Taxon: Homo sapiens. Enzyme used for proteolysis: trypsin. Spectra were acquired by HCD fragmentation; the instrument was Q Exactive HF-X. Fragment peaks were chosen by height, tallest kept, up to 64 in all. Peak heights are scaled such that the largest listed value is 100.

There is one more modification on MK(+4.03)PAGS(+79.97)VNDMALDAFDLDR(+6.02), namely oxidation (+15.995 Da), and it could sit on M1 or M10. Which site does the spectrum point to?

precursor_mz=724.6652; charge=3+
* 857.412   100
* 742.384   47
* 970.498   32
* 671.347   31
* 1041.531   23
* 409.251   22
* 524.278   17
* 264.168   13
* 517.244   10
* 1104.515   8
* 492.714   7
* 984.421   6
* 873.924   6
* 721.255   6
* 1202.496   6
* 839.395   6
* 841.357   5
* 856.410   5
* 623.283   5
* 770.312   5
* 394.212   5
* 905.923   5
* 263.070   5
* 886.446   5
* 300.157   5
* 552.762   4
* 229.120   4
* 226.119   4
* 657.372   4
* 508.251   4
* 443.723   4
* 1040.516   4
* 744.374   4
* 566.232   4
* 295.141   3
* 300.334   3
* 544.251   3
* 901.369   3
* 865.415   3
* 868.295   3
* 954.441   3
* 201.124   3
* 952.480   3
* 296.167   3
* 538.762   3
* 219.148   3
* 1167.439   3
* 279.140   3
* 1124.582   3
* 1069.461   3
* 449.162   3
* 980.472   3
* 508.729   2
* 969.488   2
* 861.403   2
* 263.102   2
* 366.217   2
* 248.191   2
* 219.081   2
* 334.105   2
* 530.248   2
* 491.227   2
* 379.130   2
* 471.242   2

ion(s): b2 at 264.168, b9++ at 492.714 and b9 at 984.421 | fits: M10 | does not fit: M1. Modified at M10: MK(+4.03)PAGS(+79.97)VNDM(+15.99)ALDAFDLDR(+6.02).

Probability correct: 0.99
Marked peaks: 201.124 = int(LD-CO), 219.081 = int(M(+15.99)A), 226.119 = int(PAG), 229.120 = int(LD), 263.070 = int(DM(+15.99)), 263.102 = int(FD), 264.168 = b2, 279.140 = y2-NH3, 296.167 = y2, 300.157 = int(ALD), 334.105 = int(DM(+15.99)A), 409.251 = y3, 443.723 = b9-H3PO4++, 492.714 = b9++, 517.244 = b10-H3PO4++, 524.278 = y4, 552.762 = b11-H3PO4++, 566.232 = b10++, 657.372 = b7-H3PO4, 671.347 = y5, 742.384 = y6, 839.395 = y7-H2O, 857.412 = y7, 886.446 = b9-H3PO4, 905.923 = y17-H3PO4++, 952.480 = y8-H2O, 970.498 = y8, 984.421 = b9, 1041.531 = y9, 1104.515 = b11-H3PO4, 1202.496 = b11